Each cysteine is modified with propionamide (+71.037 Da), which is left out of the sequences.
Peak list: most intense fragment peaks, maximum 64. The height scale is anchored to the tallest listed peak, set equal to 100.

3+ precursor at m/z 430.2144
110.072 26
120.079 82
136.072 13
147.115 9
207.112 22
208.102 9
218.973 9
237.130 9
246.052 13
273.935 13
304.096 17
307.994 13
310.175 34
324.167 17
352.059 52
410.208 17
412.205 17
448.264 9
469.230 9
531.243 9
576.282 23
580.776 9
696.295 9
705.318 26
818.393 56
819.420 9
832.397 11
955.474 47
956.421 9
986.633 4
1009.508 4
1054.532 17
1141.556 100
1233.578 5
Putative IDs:
* FSVHLEEHYK (prob. 99%)
Formula: C60H85N15O17 | Theoretical neutral mass: 1287.6248 Da | Matched intensity: 65% | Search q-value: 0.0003 | Observed mass: 1287.621 Da | Residues the ladder does not order: E7-H8
What each peak is: 147.115 y1; 310.175 y2; 576.282 y4; 705.318 y5; 818.393 y6; 955.474 y7; 1054.532 y8; 1141.556 y9; 469.230 y7-18(2+); 207.112 a2; 324.167 internal SVH; 110.072 Imm-H; 120.079 Imm-F

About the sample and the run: Organism(s): Dicentrarchus labrax. Experimental condition: run type: pooled QC. Proteolysis was carried out with trypsin. MS/MS acquired on TripleTOF 5600.